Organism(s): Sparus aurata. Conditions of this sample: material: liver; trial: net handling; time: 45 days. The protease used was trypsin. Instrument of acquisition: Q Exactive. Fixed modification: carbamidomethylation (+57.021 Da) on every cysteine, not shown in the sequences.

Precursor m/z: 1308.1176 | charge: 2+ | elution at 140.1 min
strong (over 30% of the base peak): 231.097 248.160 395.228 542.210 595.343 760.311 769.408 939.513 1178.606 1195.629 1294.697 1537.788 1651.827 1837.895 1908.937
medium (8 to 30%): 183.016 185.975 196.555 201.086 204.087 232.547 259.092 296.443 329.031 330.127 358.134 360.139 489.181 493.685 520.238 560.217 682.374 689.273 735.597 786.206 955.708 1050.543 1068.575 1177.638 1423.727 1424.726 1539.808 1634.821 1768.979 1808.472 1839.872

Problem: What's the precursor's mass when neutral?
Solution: 2614.221 Da, found by subtracting 1.00728 from the m/z and multiplying the difference by 2.

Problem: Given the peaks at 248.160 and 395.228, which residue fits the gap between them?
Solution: The distance between the peaks is 147.068, which fits the residue mass of phenylalanine (F), 147.068.

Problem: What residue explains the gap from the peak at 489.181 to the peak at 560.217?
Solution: The spacing comes out at 71.036. That corresponds to alanine (A), residue mass 71.037.

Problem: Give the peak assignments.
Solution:
y2	248.160
y3	395.228
y5	595.343
y6	682.374
y7	769.408
y9	939.513
y11	1195.629
y12	1294.697
y13	1423.727
y14	1537.788
y15	1651.827
y16	1837.895
y17	1908.937
b2	231.097
b3	360.139
b4	489.181
b5	560.217
y10-NH3	1050.543
y11-NH3	1178.606
b5-H2O	542.210
b6-H2O	689.273
b7-H2O	760.311
int EA	201.086
int EE	259.092
int EEA	330.127
int NNE	358.134
y13 isotope	1424.726

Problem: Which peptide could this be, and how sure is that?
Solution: TEEEAFAWNNEVQQGLSSSIFTK
Estimated probability: 0.99
Alternative assignments: none found

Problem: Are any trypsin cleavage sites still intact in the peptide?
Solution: None were missed.

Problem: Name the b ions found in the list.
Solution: b2, b3, b4 and b5.